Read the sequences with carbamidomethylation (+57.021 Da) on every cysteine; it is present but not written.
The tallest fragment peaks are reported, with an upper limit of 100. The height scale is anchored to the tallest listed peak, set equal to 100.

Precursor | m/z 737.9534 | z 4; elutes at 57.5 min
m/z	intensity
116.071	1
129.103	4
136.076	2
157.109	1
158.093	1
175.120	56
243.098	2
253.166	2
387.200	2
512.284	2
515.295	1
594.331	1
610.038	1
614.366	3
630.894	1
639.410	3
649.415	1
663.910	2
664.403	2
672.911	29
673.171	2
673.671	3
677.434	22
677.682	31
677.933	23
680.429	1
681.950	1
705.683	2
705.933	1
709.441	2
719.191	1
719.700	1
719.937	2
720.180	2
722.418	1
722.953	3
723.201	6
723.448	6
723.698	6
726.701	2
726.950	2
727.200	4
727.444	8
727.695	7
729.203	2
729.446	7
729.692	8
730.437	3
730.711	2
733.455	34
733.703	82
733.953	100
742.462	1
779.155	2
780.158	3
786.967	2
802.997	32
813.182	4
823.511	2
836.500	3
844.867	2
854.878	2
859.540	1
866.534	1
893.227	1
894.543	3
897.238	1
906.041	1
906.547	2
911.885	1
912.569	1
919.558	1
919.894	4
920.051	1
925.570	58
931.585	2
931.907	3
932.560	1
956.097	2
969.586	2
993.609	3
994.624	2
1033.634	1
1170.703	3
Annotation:
  175.12 y_1 +R
  387.20 y_3 +PD
  515.30 y_4 +K
  614.37 y_5 +V
  672.91 y_11^2
  786.97 y_13^2 +ID
  836.50 y_14^2 +V
  610.04 y_15^3 +R
  709.44 y_18^3 +AVK
  742.46 y_19^3 +V
  780.16 y_20^3 +L
  813.18 y_21^3 +V
  677.43 y_23^4 +LR
  243.10 b_2 +(ac)-AE
  512.28 b_4 +LR
  823.51 b_7 +VLV
  894.54 b_8 +A
  993.61 b_9 +V
  639.41 b_11^2 +KR
  803.00 b_14^2 +VID
  920.05 b_16^2 +YA
  969.59 b_17^2 +V
  1033.63 b_18^2 +K
  779.16 b_20^3 +IR
  854.88 b_22^3 +VK
  925.57 b_24^3 +PD
  157.11 y_1-H2O
  158.09 y_1-NH3
  866.53 y_7-NH3
  994.62 y_8-NH3
  663.91 y_11-H2O^2
  664.40 y_11-NH3^2
  906.04 y_15-NH3^2
  594.33 b_5-NH3
  630.89 b_11-NH3^2
  680.43 b_12-NH3^2
  733.46 prec-H2O^4
  733.70 prec-NH3^4
  136.08 immonium Y
  677.68 y_23^4 isotope
  677.93 y_23^4 2nd isotope
  733.95 prec-NH3^4 isotope
  906.55 y_15-NH3^2 isotope
Assignment: (ac)-AELRVLVAVKRVIDYAVKIRVKPDR (prob. 0.99)
Mods: acetylation on the N-terminus; Molecular formula: C134H234N40O34; Bonds covered: 18 of 24; Source protein: Electron transfer flavoprotein subunit beta (ETFB, P38117); Residues: 2-26; Taxon: Homo sapiens

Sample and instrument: Source organism: Homo sapiens. Protease used: trypsin. Note that fragmentation was by HCD.